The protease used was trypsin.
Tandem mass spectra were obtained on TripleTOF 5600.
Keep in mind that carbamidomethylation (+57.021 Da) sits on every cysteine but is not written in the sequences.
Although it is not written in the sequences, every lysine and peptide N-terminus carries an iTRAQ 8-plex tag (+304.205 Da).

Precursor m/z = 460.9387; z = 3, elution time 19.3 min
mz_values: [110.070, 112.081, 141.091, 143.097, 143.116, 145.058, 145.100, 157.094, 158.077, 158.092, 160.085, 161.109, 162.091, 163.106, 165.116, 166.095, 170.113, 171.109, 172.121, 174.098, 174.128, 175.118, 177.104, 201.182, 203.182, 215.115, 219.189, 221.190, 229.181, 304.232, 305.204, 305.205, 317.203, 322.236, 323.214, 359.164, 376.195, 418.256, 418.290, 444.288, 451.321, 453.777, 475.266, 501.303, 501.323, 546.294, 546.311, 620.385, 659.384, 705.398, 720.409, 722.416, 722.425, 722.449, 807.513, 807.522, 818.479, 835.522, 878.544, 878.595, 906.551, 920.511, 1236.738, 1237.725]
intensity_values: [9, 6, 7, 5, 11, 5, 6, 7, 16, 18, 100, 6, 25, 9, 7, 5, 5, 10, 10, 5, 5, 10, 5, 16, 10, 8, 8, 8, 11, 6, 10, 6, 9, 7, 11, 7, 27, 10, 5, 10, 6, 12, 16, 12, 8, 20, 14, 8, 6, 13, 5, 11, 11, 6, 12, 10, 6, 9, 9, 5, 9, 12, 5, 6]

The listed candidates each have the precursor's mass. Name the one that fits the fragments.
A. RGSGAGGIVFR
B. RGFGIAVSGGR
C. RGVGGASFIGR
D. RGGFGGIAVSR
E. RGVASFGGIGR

Answer: B

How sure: almost certain, 99%
Annotated peaks:
175.118,y1
376.195,y4
475.266,y5
546.294,y6
659.384,y7
920.511,y10
722.425,b4
835.522,b5
418.256,b5^2+
906.551,b6
453.777,b6^2+
158.092,y1-NH3
215.115,y2-NH3
359.164,y4-NH3
501.303,b2-NH3
705.398,b4-NH3
818.479,b5-NH3
807.513,a5